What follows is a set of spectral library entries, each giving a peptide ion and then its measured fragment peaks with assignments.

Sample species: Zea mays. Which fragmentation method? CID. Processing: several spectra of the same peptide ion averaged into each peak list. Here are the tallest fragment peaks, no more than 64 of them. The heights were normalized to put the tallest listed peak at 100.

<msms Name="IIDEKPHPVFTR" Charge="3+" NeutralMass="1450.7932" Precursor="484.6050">
<mass>332.163 355.157 363.209 373.167 378.706 423.228 427.230 431.233 464.252 465.200 470.219 491.281 522.294 555.796 578.291 579.282 601.335 602.323 607.275 613.312 619.346 661.342 669.851 712.386 720.354 756.403 758.405 793.427 833.442 836.433 853.456 981.549 1110.590</mass>
<rel>2 3 3 6 5 10 11 3 3 3 2 5 10 7 2 8 4 11 9 21 95 4 16 2 6 24 2 3 3 5 100 5 3</rel>
<assignment>"internal-PHP" "internal-DEK-H2O" "internal-KPH" "internal-DEK" "y6++" "y3" "y7++" "internal-PHPV" "" "" "internal-DEKP" "y8++" "y4" "y9++" "" "" "y5-H2O" "y5-NH3" "" "y10++" "y5" "y11-NH3++" "y11++" "" "" "y6" "" "" "b7" "y7-NH3" "y7" "y8" "y9"</assignment>
</msms>
Certainty: high